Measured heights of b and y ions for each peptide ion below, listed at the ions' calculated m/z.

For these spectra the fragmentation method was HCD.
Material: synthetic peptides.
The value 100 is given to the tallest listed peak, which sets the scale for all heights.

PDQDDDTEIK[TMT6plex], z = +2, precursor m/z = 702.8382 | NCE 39
• 213.087 -- 35 <b2>
• 341.146 -- 22 <b3>
• 376.276 -- 100 <y1>
• 456.173 -- 16 <b4>
• 489.360 -- 60 <y2>
• 571.199 -- 9 <b5>
• 618.402 -- 35 <y3>
• 686.226 -- 4 <b6>
• 719.450 -- 48 <y4>
• 834.477 -- 21 <y5>
• 949.504 -- 19 <y6>
• 1064.531 -- 16 <y7>
• 1307.616 -- 6 <y9>

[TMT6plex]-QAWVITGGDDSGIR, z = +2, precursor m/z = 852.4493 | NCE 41
• 175.119 -- 44 <y1>
• 288.203 -- 4 <y2>
• 345.224 -- 2 <y3>
• 358.229 -- 78 <b1>
• 429.266 -- 68 <b2>
• 432.257 -- 100 <y4>
• 547.283 -- 42 <y5>
• 615.345 -- 58 <b3>
• 714.414 -- 46 <b4>
• 776.353 -- 11 <y8>
• 827.498 -- 16 <b5>
• 877.401 -- 13 <y9>
• 990.485 -- 17 <y10>
• 1089.553 -- 11 <y11>
• 1157.615 -- 2 <b9>
• 1275.633 -- 11 <y12>
• 1346.670 -- 12 <y13>
• 1529.780 -- 2 <b13>

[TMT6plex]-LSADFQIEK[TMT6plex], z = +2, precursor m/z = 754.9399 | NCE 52
• 343.254 -- 64 <b1>
• 376.276 -- 29 <y1>
• 430.286 -- 43 <b2>
• 501.323 -- 14 <b3>
• 505.318 -- 13 <y2>
• 616.350 -- 100 <b4>
• 618.402 -- 4 <y3>
• 763.419 -- 9 <b5>
• 891.477 -- 4 <b6>
• 893.529 -- 1 <y5>

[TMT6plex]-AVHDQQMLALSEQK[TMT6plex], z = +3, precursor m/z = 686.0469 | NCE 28
• 252.671 -- 2 <y2^2+>
• 269.171 -- 1 <b3^2+>
• 326.684 -- 3 <b4^2+>
• 360.708 -- 2 <y4^2+>
• 376.276 -- 17 <y1>
• 390.714 -- 15 <b5^2+>
• 400.276 -- 3 <b2>
• 417.250 -- 2 <y5^2+>
• 454.743 -- 92 <b6^2+>
• 504.334 -- 26 <y2>
• 520.263 -- 96 <b7^2+>
• 537.335 -- 5 <b3>
• 576.805 -- 78 <b8^2+>
• 612.324 -- 100 <b9^2+>
• 633.377 -- 24 <y3>
• 652.362 -- 7 <b4>
• 668.866 -- 13 <b10^2+>
• 712.382 -- 6 <b11^2+>
• 720.409 -- 67 <y4>
• 776.903 -- 2 <b12^2+>
• 780.420 -- 6 <b5>
• 833.493 -- 35 <y5>
• 840.932 -- 2 <b13^2+>
• 904.530 -- 30 <y6>
• 908.479 -- 4 <b6>
• 1017.614 -- 13 <y7>
• 1039.519 -- 3 <b7>
• 1148.655 -- 6 <y8>
• 1152.603 -- 2 <b8>
• 1223.640 -- 3 <b9>
• 1276.713 -- 1 <y9>

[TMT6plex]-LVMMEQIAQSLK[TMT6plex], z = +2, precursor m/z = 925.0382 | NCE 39
• 343.254 -- 100 <b1>
• 376.276 -- 67 <y1>
• 442.323 -- 87 <b2>
• 489.360 -- 26 <y2>
• 573.363 -- 61 <b3>
• 576.392 -- 45 <y3>
• 775.488 -- 49 <y5>
• 833.446 -- 33 <b5>
• 888.572 -- 17 <y6>
• 961.505 -- 47 <b6>
• 1016.630 -- 11 <y7>
• 1074.589 -- 21 <b7>
• 1145.626 -- 21 <b8>
• 1273.685 -- 6 <b9>
• 1276.713 -- 7 <y9>
• 1360.717 -- 3 <b10>
• 1407.754 -- 8 <y10>
• 1506.822 -- 5 <y11>

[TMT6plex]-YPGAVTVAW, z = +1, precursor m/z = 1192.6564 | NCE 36
• 205.097 -- 5 <y1>
• 276.134 -- 5 <y2>
• 393.234 -- 100 <b1>
• 490.286 -- 6 <b2>
• 547.308 -- 25 <b3>
• 618.345 -- 68 <b4>
• 717.413 -- 42 <b5>
• 818.461 -- 44 <b6>
• 917.529 -- 16 <b7>
• 988.567 -- 8 <b8>

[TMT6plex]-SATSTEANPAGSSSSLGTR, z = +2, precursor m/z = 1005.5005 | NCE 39
• 175.119 -- 46 <y1>
• 276.167 -- 5 <y2>
• 317.202 -- 76 <b1>
• 333.188 -- 18 <y3>
• 388.239 -- 68 <b2>
• 446.272 -- 16 <y4>
• 489.287 -- 55 <b3>
• 533.304 -- 14 <y5>
• 576.319 -- 40 <b4>
• 620.336 -- 13 <y6>
• 677.367 -- 34 <b5>
• 707.368 -- 10 <y7>
• 794.400 -- 10 <y8>
• 806.409 -- 78 <b6>
• 851.422 -- 29 <y9>
• 877.446 -- 56 <b7>
• 922.459 -- 11 <y10>
• 991.489 -- 93 <b8>
• 1019.512 -- 100 <y11>
• 1088.542 -- 4 <b9>
• 1133.555 -- 29 <y12>
• 1159.579 -- 10 <b10>
• 1204.592 -- 45 <y13>
• 1216.601 -- 4 <b11>
• 1303.633 -- 3 <b12>
• 1333.634 -- 20 <y14>
• 1390.665 -- 3 <b13>
• 1434.682 -- 12 <y15>
• 1477.697 -- 3 <b14>
• 1521.714 -- 15 <y16>
• 1622.762 -- 10 <y17>
• 1693.799 -- 7 <y18>
• 1835.882 -- 4 <b18>

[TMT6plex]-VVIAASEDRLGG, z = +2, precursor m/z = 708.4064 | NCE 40
• 133.061 -- 4 <y2>
• 246.145 -- 5 <y3>
• 329.239 -- 100 <b1>
• 402.246 -- 67 <y4>
• 428.307 -- 70 <b2>
• 517.273 -- 25 <y5>
• 541.391 -- 40 <b3>
• 585.838 -- 13 <b9^2+>
• 612.428 -- 36 <b4>
• 683.465 -- 22 <b5>
• 733.348 -- 5 <y7>
• 770.497 -- 12 <b6>
• 804.385 -- 8 <y8>
• 875.422 -- 22 <y9>
• 988.506 -- 24 <y10>
• 1014.567 -- 6 <b8>
• 1087.574 -- 31 <y11>

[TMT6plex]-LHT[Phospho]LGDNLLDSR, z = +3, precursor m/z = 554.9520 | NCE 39
• 175.119 -- 12 <y1>
• 240.660 -- 10 <b2^2+>
• 262.151 -- 100 <y2>
• 331.167 -- 12 <b3^2+>
• 343.254 -- 30 <b1>
• 377.178 -- 16 <y3>
• 387.709 -- 1 <b4^2+>
• 416.220 -- 2 <b5^2+>
• 480.313 -- 28 <b2>
• 490.262 -- 23 <y4>
• 530.755 -- 6 <b7^2+>
• 603.346 -- 10 <y5>
• 701.352 -- 1 <b10^2+>
• 717.389 -- 16 <y6>
• 832.416 -- 8 <y7>
• 889.437 -- 24 <y8>
• 1002.521 -- 4 <y9>

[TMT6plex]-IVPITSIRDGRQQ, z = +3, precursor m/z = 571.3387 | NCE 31
• 147.076 -- 15 <y1>
• 275.135 -- 9 <y2>
• 343.254 -- 33 <b1>
• 380.196 -- 4 <y6^2+>
• 436.738 -- 7 <y7^2+>
• 442.323 -- 100 <b2>
• 488.258 -- 61 <y4>
• 530.778 -- 4 <y9^2+>
• 555.366 -- 34 <b8^2+>
• 603.284 -- 33 <y5>
• 612.879 -- 98 <b9^2+>
• 635.847 -- 38 <y11^2+>
• 641.390 -- 5 <b10^2+>
• 652.460 -- 41 <b4>
• 685.381 -- 46 <y12^2+>
• 719.441 -- 16 <b11^2+>
• 753.507 -- 11 <b5>
• 840.539 -- 13 <b6>

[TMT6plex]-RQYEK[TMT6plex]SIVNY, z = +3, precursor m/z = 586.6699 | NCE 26
• 182.081 -- 18 <y1>
• 296.124 -- 27 <y2>
• 582.351 -- 9 <b5^2+>
• 625.867 -- 18 <b6^2+>
• 682.409 -- 73 <b7^2+>
• 731.943 -- 100 <b8^2+>
• 788.964 -- 73 <b9^2+>

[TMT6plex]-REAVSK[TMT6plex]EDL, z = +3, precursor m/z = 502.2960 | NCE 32
• 132.102 -- 50 <y1>
• 247.129 -- 50 <y2>
• 258.161 -- 75 <b2^2+>
• 293.679 -- 50 <b3^2+>
• 343.213 -- 25 <b4^2+>
• 629.880 -- 50 <b7^2+>
• 687.393 -- 25 <b8^2+>
• 733.429 -- 50 <y4>
• 820.461 -- 100 <y5>
• 990.567 -- 25 <y7>

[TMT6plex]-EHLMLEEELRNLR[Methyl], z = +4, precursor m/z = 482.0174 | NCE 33
• 189.135 -- 10 <y1>
• 248.639 -- 23 <b2^2+>
• 302.219 -- 1 <y2>
• 305.182 -- 25 <b3^2+>
• 315.182 -- 3 <y7^3+>
• 343.227 -- 25 <y5^2+>
• 359.213 -- 19 <b1>
• 370.702 -- 10 <b4^2+>
• 407.748 -- 6 <y6^2+>
• 416.262 -- 4 <y3>
• 427.244 -- 3 <b5^2+>
• 472.270 -- 19 <y7^2+>
• 477.266 -- 1 <y11^3+>
• 491.765 -- 4 <b6^2+>
• 496.272 -- 99 <b2>
• 536.791 -- 36 <y8^2+>
• 556.286 -- 3 <b7^2+>
• 593.333 -- 100 <y9^2+>
• 609.356 -- 21 <b3>
• 620.808 -- 1 <b8^2+>
• 658.853 -- 98 <y10^2+>
• 715.395 -- 13 <y11^2+>
• 740.396 -- 5 <b4>
• 814.489 -- 3 <y6>
• 853.480 -- 1 <b5>